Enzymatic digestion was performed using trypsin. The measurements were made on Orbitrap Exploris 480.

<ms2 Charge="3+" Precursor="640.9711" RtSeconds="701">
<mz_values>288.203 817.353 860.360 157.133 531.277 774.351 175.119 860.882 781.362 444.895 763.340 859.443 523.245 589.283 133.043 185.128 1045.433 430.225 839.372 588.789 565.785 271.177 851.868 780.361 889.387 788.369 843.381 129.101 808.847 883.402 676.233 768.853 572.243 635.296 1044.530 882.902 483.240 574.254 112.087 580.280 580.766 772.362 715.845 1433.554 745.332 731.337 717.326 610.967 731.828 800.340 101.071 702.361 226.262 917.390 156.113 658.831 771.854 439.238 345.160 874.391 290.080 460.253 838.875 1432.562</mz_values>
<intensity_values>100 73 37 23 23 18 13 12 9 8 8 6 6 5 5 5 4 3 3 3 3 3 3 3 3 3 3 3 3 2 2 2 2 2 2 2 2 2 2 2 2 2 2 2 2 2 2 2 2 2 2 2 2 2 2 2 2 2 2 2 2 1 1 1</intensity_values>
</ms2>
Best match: AIC(+57.02)EDRN(+0.98)GQPYRGDLR (prob. 0.99)
Modifications: carbamidomethylation on C3 and deamidation on N7; Calculated mass: 1919.8908 Da; Precursor error: +0.3 ppm; Intensity explained: 73%; Backbone bonds with an ion: 9 of 15; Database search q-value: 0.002; Neutral mass: 1919.891 Da
Labelled peaks:
m/z 101.071: imm(Q)
m/z 112.087: imm(R-NH3)
m/z 133.043: imm(C(cam))
m/z 157.133: a2
m/z 175.119: y1
m/z 185.128: b2
m/z 271.177: y2-NH3
m/z 288.203: y2
m/z 290.080: internal C(+57.02)E
m/z 345.160: b3
m/z 430.225: y7-NH3++
m/z 460.253: y4
m/z 531.277: y9++
m/z 580.280: y10-NH3++
m/z 588.789: y10++
m/z 635.296: precursor-NH3+++
m/z 702.361: internal PYRGDL
m/z 715.845: y12-NH3++
m/z 731.337: b12++
m/z 745.332: b6
m/z 780.361: y13-NH3++
m/z 808.847: b14-NH3++
m/z 817.353: b14++
m/z 859.443: y7-NH3
m/z 860.360: b7
m/z 889.387: a8
m/z 917.390: b8
m/z 1044.530: y9-NH3
m/z 1045.433: b9